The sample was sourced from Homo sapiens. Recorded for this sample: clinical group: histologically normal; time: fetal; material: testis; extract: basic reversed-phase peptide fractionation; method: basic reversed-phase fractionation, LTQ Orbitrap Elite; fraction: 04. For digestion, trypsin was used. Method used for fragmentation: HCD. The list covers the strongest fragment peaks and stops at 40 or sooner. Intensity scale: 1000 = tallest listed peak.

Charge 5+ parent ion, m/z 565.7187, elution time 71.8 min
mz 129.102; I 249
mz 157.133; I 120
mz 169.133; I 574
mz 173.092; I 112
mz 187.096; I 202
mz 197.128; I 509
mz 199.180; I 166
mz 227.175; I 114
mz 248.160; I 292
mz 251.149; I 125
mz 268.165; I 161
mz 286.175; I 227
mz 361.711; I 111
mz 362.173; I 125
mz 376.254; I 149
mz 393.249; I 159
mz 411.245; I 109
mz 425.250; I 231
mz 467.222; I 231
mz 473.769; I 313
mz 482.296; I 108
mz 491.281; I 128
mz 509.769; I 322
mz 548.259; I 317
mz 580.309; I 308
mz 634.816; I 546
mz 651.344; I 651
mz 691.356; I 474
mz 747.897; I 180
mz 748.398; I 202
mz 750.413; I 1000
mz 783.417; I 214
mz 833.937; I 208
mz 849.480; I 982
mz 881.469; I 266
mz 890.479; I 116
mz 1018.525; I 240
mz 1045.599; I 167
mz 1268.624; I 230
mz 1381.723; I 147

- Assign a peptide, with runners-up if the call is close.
    TDLHLAVVPVLTALISYHNYLDKTK - high, 99%

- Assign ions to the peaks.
  129.102 y1-H2O | 169.133 int(VP-CO) | 173.092 int(TA) | 197.128 int(VP) | 199.180 int(LI-CO) | 227.175 int(LI) | 248.160 y2 | 251.149 int(LH) | 268.165 int(LTA-H2O) | 286.175 int(LTA) | 376.254 y3 | 467.222 b4 | 473.769 b9^2+ | 482.296 int(PVLTA) | 491.281 y4 | 509.769 y8^2+ | 580.309 b5 | 634.816 y10^2+ | 651.344 b6 | 691.356 y11^2+ | 747.897 y12^2+ | 748.398 y12^2+ 13C | 750.413 b7 | 783.417 y13^2+ | 833.937 y14^2+ | 849.480 b8 | 881.469 y7 | 890.479 y15^2+ | 1018.525 y8 | 1045.599 b10 | 1268.624 y10

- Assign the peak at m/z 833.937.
  That's y14^2+ at m/z 833.937, in other words the last 14 residues (TALISYHNYLDKTK), charge 2+.